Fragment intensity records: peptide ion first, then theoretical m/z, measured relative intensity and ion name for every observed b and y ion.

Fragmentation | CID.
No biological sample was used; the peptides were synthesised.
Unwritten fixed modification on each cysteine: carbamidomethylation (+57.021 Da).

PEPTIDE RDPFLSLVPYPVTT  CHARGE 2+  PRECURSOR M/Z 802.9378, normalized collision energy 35
928.525[100] = b8;
677.350[73] = y6;
1188.641[22] = b10;
743.409[15] = b13++;
417.234[14] = y4;
829.457[10] = b7;
776.419[9] = y7;
692.885[8] = b12++;
1384.762[6] = b12;
629.341[5] = b5;
643.351[4] = b11++;
976.535[3] = y9;
716.373[1] = b6;
1025.578[1] = b9;
580.298[1] = y5;
889.503[1] = y8;
594.824[1] = b10++;
516.257[1] = b4;
1333.740[1] = y12;
1089.619[1] = y10;
272.135[1] = b2;
513.293[1] = b9++;
464.766[1] = b8++;
415.232[1] = b7++;
320.182[1] = y3;
1285.694[1] = b11;
1485.810[1] = b13;
1236.688[1] = y11;
369.188[1] = b3;
1448.767[1] = y13

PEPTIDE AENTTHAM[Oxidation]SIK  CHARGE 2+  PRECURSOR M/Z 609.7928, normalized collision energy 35
509.753[100] = y9++;
565.301[46] = y5;
702.360[37] = y6;
803.408[31] = y7;
574.274[25] = y10++;
1072.473[21] = b10;
480.198[17] = b9++;
904.456[16] = y8;
517.225[15] = b5;
872.357[14] = b8;
347.229[13] = y3;
725.321[13] = b7;
536.740[11] = b10++;
959.389[11] = b9;
1018.499[10] = y9;
494.264[10] = y4;
416.178[10] = b4;
654.284[9] = b6;
452.731[9] = y8++;
260.197[7] = y2;
315.130[5] = b3;
201.087[4] = b2;
351.684[3] = y6++;
436.682[3] = b8++;
402.208[3] = y7++;
283.154[2] = y5++;
363.164[1] = b7++;
1147.541[1] = y10

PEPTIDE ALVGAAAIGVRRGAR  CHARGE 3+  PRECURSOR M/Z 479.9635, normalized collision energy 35
627.381[100] = y13++;
577.847[94] = y12++;
513.818[17] = y10++;
185.128[15] = b2;
549.336[14] = y11++;
683.923[3] = y14++;
284.197[3] = b3;
632.386[2] = b14++;
386.238[2] = y7++;
412.255[2] = b5;
442.780[1] = y8++;
459.279[1] = y4;
341.218[1] = b4;
175.119[1] = y1;
554.330[1] = b7;
303.178[1] = y3;
230.143[1] = y4++;
667.414[1] = b8;
308.194[1] = y5++;
615.380[1] = y5;
357.728[1] = y6++;
490.306[1] = b11++;
1097.665[1] = y11;
979.605[1] = b11;
568.357[1] = b12++;
724.435[1] = b9

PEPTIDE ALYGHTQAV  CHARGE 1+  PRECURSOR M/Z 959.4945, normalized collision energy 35
842.416[100] = b8;
771.378[53] = b7;
643.320[41] = b6;
775.373[31] = y7;
542.272[29] = b5;
612.310[15] = y6;
555.289[10] = y5;
418.230[2] = y4;
888.457[2] = y8;
348.192[1] = b3;
317.182[1] = y3;
405.213[1] = b4

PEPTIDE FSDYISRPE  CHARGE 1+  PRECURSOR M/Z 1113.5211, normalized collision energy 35
764.394[100] = y6;
869.415[33] = b7;
879.421[6] = y7;
966.453[5] = y8;
966.468[5] = b8;
626.282[4] = b5;
513.198[3] = b4;
350.135[2] = b3;
601.330[2] = y5;
488.246[2] = y4;
401.214[1] = y3;
713.314[1] = b6

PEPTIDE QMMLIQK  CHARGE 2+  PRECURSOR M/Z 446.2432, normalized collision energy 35
388.255[100] = y3;
275.171[59] = y2;
501.340[50] = y4;
632.380[34] = y5;
147.113[13] = y1;
316.694[12] = y5++;
260.106[7] = b2;
745.374[5] = b6;
763.420[3] = y6;
617.315[2] = b5;
391.147[1] = b3;
504.231[1] = b4;
382.214[1] = y6++

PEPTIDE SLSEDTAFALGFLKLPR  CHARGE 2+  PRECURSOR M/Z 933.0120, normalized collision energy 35
830.525[100] = y7;
1014.646[68] = y9;
1161.714[63] = y10;
832.954[61] = y15++;
943.609[49] = y8;
667.403[31] = y12++;
1232.751[27] = y11;
626.435[24] = y5;
1593.852[23] = b15;
385.256[20] = y3;
773.503[20] = y6;
513.351[17] = y4;
1333.799[16] = y12;
789.438[10] = y14++;
704.310[10] = b7;
724.917[8] = y13++;
1448.826[8] = y13;
272.172[8] = y2;
851.378[7] = b8;
922.415[7] = b9;
1035.499[6] = b10;
889.496[6] = y16++;
633.273[6] = b6;
581.361[5] = y10++;
1480.768[5] = b14;
616.879[4] = y11++;
1092.521[4] = b11;
1239.589[4] = b12;
1352.673[4] = b13;
1664.901[4] = y15;
797.430[3] = b15++;
532.225[2] = b5;
1577.869[2] = y14;
507.827[2] = y9++;
1690.905[2] = b16;
472.308[1] = y8++;
845.956[1] = b16++;
417.198[1] = b4;
288.155[1] = b3

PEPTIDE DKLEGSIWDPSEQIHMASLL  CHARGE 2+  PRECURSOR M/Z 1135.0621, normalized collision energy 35
1225.625[100] = y11;
1044.500[98] = b9;
1069.515[43] = b19++;
969.457[26] = b17++;
1526.731[24] = y13;
1340.651[21] = y12;
1077.549[21] = y19++;
929.473[17] = b8;
1012.973[14] = b18++;
671.354[11] = y6;
1013.501[10] = y18++;
933.938[10] = b16++;
868.418[10] = b15++;
743.346[10] = b13++;
743.393[10] = b7;
1598.770[10] = b14;
912.497[8] = y8;
1783.868[8] = y16;
1041.540[7] = y9;
1357.627[7] = b12;
1735.829[6] = b15;
1639.815[5] = y14;
1485.686[4] = b13;
486.256[4] = b4;
784.439[4] = y7;
1228.584[4] = b11;
956.959[3] = y17++;
1726.847[3] = y15;
1912.911[3] = y17;
543.277[2] = b5;
630.309[2] = b6;
892.438[2] = y16++;
820.411[2] = y14++;
1937.906[2] = b17;
534.296[1] = y5;
571.280[1] = b10++;
613.316[1] = y11++;
863.927[1] = y15++;
403.255[1] = y4;
679.317[1] = b12++;
1866.869[1] = b16;
357.213[1] = b3;
1141.552[1] = b10;
332.218[1] = y3;
1128.572[1] = y10

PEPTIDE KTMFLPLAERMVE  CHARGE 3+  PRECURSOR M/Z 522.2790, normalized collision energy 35
709.388[100] = b12++;
659.854[23] = b11++;
472.747[11] = y8++;
621.343[11] = b5;
734.350[10] = y6;
359.701[9] = b6++;
663.313[8] = y5;
451.762[7] = b8++;
594.334[6] = b10++;
367.679[4] = y6++;
416.243[4] = b7++;
831.480[3] = b7;
508.259[2] = b4;
534.270[2] = y4;
247.129[2] = y2;
718.396[1] = b6;
718.867[1] = y12++;
148.060[1] = y1;
847.434[1] = y7;
378.169[1] = y3;
944.487[1] = y8;
361.190[1] = b3;
311.175[1] = b5++;
332.160[1] = y5++;
902.517[1] = b8;
602.823[1] = y10++;
516.283[1] = b9++;
668.344[1] = y11++;
424.221[1] = y7++;
254.633[1] = b4++;
230.150[1] = b2;
1057.571[1] = y9;
267.639[1] = y4++;
181.099[1] = b3++;
1031.559[1] = b9

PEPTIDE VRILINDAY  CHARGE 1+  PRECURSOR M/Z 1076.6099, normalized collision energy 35
824.499[100] = b7;
895.536[14] = b8;
709.472[4] = b6;
595.272[4] = y5;
595.429[4] = b5;
708.356[2] = y6;
482.188[2] = y4;
482.345[2] = b4;
369.261[1] = b3;
368.145[1] = y3;
977.541[1] = y8;
821.440[1] = y7

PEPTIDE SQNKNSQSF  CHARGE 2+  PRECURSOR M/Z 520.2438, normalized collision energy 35
437.704[100] = b8++;
787.369[92] = b7;
824.390[90] = y7;
253.118[64] = y2;
216.098[50] = b2;
166.086[21] = y1;
458.236[20] = b4;
874.401[20] = b8;
659.311[15] = b6;
572.279[15] = b5;
394.188[14] = b7++;
582.252[12] = y5;
468.209[12] = y4;
330.141[12] = b3;
330.159[12] = b6++;
381.177[11] = y3;
710.347[10] = y6;
412.698[9] = y7++;
476.728[8] = y8++

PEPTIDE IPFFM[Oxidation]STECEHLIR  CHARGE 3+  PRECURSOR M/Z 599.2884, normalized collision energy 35
793.361[100] = y12++;
841.887[65] = y13++;
719.826[62] = y11++;
646.292[32] = y10++;
529.258[24] = y8++;
572.774[21] = y9++;
538.346[13] = y4;
414.213[10] = y6++;
698.289[10] = b11++;
401.287[10] = y3;
754.831[9] = b12++;
827.419[9] = y6;
358.213[6] = b3;
288.203[6] = y2;
667.389[5] = y5;
478.735[5] = y7++;
211.144[5] = b2;
811.373[5] = b13++;
956.462[4] = y7;
1144.542[4] = y9;
969.439[3] = b8;
269.677[3] = y4++;
652.316[3] = b5;
840.396[3] = b7;
505.281[3] = b4;
739.348[2] = b6;
175.119[2] = y1;
1258.512[2] = b10;
1057.510[1] = y8;
334.198[1] = y5++;
1129.469[1] = b9;
1291.577[1] = y10;
1508.655[1] = b12;
201.147[1] = y3++;
1438.645[1] = y11;
1395.571[1] = b11

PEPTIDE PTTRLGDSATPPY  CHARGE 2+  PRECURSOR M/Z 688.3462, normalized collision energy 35
1000.506[100] = b10;
376.187[90] = y3;
279.134[19] = y2;
899.458[10] = b9;
597.809[8] = b12++;
741.389[7] = b7;
477.234[6] = y4;
549.283[6] = b11++;
635.304[5] = y6;
589.296[5] = y11++;
626.362[3] = b6;
569.341[3] = b5;
1177.585[2] = y11;
456.257[2] = b4;
828.421[1] = b8;
639.820[1] = y12++;
1097.559[1] = b11;
548.271[1] = y5;
371.198[1] = b7++;
920.436[1] = y9;
807.352[1] = y8;
1076.537[1] = y10;
199.108[1] = b2;
450.233[1] = b9++;
300.155[1] = b3;
750.330[1] = y7;
1194.611[1] = b12;
1278.632[1] = y12

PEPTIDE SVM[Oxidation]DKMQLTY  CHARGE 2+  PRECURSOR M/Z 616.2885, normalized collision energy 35
525.752[100] = b9++;
572.772[49] = y9++;
523.238[26] = y8++;
836.364[21] = b7;
949.448[15] = b8;
1050.496[15] = b9;
283.129[11] = y2;
577.265[11] = b5;
524.271[10] = y4;
182.081[7] = y1;
783.407[6] = y6;
708.305[5] = b6;
475.228[5] = b8++;
1045.469[3] = y8;
392.207[3] = y6++;
655.312[2] = y5;
396.213[2] = y3;
449.170[2] = b4;
187.108[1] = b2;
289.136[1] = b5++;
449.721[1] = y7++;
334.143[1] = b3;
898.434[1] = y7